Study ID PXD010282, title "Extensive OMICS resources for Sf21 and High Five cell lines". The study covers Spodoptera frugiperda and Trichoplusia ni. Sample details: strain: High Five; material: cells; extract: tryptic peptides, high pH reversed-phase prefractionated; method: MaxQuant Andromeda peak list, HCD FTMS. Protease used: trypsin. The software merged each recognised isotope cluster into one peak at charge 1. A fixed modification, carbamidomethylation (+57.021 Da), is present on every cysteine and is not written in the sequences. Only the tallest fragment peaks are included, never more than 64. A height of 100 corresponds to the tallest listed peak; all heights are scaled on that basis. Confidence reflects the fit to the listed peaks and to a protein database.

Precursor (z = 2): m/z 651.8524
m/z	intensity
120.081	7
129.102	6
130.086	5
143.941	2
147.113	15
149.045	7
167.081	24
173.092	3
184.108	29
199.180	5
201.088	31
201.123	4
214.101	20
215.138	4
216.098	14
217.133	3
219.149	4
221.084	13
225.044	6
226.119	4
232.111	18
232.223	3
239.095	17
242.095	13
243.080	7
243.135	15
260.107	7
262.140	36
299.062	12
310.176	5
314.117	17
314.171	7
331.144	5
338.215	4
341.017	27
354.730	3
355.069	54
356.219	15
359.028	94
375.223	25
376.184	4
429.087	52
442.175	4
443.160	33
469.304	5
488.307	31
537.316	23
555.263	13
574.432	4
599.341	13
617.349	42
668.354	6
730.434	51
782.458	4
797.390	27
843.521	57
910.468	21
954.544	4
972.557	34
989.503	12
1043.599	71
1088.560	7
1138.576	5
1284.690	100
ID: QMAELIELLDK 99%
Modifications: none | Molecular formula: C57H99N13O19S | Error: +0.1 ppm | Backbone bonds with an ion: 9 of 10 | Precursor neutral mass: 1301.690 Da
Annotated peaks: y1-H2O (129.102); y1-NH3 (130.086); y1 (147.113); int(AE-CO) (173.092); int(AE) (201.088); int(EL-CO) (215.138); a2 (232.111); b2-H2O (242.095); b2-NH3 (243.080); int(EL) (243.135); b2 (260.107); y2 (262.140); b3-NH3 (314.117); int(AEL) (314.171); b3 (331.144); int(ELI) (356.219); y3 (375.223); b4-H2O (442.175); b4-NH3 (443.160); int(LIEL) (469.304); y4 (488.307); b5-H2O (555.263); y5-H2O (599.341); y5 (617.349); y6 (730.434); b7-H2O (797.390); y7 (843.521); b8-H2O (910.468); y8-H2O (954.544); y8 (972.557); y9 (1043.599); b10-H2O (1138.576)